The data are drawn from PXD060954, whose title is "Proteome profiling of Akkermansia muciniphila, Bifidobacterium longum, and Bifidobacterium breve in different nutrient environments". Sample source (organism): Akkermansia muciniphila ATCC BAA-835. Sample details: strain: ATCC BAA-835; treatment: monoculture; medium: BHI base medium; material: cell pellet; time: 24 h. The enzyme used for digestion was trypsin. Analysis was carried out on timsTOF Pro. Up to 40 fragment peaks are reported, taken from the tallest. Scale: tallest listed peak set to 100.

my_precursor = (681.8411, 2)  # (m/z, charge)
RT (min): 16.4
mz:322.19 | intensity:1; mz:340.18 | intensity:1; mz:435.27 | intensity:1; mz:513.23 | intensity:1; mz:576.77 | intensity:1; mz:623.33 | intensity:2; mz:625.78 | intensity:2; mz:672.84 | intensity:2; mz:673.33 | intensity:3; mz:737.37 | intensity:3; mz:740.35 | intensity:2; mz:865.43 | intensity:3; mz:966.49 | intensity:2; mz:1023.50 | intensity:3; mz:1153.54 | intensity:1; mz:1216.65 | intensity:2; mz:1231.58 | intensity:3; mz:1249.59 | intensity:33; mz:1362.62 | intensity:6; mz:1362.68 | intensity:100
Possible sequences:
- LPEGTQNGMIFR - 99%
Modified residues: none
Chemical formula: C59H95N17O18S
Calculated monoisotopic mass: 1361.6762 Da
Share of listed intensity explained: 93%
Bond coverage: 9 of 11
Organism: Akkermansia muciniphila
Observed mass: 1361.668 Da
Labelled peaks:
322.19 → y2
435.27 → y3
623.33 → y5
737.37 → y6
865.43 → y7
966.49 → y8
1023.50 → y9
576.77 → y10^2
1249.59 → y11
340.18 → b3
740.35 → b7
1231.58 → y11-H2O
672.84 → precursor-H2O^2
673.33 → precursor-NH3^2
1362.68 → precursor